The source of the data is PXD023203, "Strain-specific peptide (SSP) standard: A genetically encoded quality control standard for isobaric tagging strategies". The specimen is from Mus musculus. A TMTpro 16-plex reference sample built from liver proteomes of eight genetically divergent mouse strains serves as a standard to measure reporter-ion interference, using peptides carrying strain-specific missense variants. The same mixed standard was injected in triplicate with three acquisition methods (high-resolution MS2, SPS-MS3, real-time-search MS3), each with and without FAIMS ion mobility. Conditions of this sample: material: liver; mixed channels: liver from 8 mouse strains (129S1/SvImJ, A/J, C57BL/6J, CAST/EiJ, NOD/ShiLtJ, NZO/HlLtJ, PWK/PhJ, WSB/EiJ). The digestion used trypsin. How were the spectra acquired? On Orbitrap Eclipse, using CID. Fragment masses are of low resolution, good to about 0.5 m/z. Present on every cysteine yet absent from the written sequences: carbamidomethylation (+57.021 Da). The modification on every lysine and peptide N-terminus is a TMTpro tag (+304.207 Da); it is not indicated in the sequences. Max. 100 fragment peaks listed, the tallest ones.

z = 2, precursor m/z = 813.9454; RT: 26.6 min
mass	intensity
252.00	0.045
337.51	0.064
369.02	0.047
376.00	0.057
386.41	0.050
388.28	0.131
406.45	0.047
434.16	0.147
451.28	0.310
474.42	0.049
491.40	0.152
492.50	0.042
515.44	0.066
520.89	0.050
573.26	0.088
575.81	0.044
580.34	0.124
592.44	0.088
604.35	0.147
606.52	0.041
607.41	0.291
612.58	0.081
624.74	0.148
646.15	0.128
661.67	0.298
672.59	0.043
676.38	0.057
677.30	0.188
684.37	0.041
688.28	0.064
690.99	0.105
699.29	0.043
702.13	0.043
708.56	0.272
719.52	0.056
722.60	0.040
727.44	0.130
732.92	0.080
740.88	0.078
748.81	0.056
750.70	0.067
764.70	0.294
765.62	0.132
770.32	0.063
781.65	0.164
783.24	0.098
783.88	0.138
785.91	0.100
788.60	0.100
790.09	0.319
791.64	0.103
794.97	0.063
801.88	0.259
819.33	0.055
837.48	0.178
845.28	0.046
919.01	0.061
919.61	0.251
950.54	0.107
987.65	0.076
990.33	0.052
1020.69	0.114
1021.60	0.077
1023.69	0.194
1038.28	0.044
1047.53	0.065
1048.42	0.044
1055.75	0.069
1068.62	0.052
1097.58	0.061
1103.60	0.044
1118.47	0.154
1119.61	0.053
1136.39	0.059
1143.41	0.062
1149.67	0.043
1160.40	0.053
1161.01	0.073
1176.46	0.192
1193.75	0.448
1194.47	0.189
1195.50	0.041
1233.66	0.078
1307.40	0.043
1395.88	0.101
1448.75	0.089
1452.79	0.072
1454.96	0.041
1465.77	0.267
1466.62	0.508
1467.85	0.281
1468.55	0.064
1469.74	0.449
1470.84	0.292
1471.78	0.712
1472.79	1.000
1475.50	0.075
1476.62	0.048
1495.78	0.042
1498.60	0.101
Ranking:
1) EGLGEEQEK (99%)
Modifications: only the fixed ones
Molecular formula: C57[13C]14H117N13[15N]4O25
Error: +0.3 ppm
Explained intensity: 20%
Bonds covered: 8 of 8
Observed mass: 1625.876 Da
Stretches of unproven order: none
Fragment matches: 451.28 y1 +K; 580.34 y2 +E; 708.56 y3 +Q; 837.48 y4 +E; 1023.69 y6 +GE; 1193.75 y8 +GL; 491.40 b2 +EG; 604.35 b3 +L; 661.67 b4 +G; 919.61 b6 +EE; 1047.53 b7 +Q; 406.45 a1; 492.50 b2 isotope; 1048.42 b7 isotope